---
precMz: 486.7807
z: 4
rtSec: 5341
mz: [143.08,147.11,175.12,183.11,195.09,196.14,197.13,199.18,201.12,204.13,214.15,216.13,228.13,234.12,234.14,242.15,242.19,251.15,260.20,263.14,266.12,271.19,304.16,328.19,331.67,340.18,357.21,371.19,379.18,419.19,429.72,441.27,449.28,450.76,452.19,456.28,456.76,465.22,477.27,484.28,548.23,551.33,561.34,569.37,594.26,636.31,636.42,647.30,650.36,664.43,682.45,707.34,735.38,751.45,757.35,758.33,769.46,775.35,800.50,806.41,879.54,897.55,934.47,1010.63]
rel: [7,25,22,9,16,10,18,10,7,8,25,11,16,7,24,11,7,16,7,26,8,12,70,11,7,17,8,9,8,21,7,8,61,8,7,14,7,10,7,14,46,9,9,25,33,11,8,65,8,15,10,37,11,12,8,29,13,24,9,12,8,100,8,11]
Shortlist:
  AAGHQELVQIPSRPLLSK: 0.99
Elemental formula: C86H146N26O25 | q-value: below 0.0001 | Source protein: Mitotic interactor and substrate of PLK1 (Misp, Q9D279) | Protein positions: 285-302 | Protein's organism: Mus musculus | Residues the ladder does not order: G3-Q5, S12-L16
Ions assigned:
147.11: y1
234.14: y2
800.50: y7
897.55: y8
449.28: y8++
1010.63: y9
143.08: b2
465.22: b5
594.26: b6
707.34: b7
806.41: b8
934.47: b9
216.13: y2-H2O
879.54: y8-H2O
561.34: y10-NH3++
266.12: internal-AGH
371.19: internal-QEL
452.19: internal-GHQE
551.33: internal-PSRPL

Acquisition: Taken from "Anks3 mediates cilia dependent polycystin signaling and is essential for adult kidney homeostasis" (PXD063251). Taxonomy: Mus musculus. Recorded for this sample: strain: Pkd1 flox/flox; Pax8rtTA; TetOCre; material: primary kidney cell culture; extract: anti-Anks3 immunoprecipitate, 75 kDa gel band. Protein digestion was performed with trypsin. Measurements were performed with Q Exactive Plus as the instrument.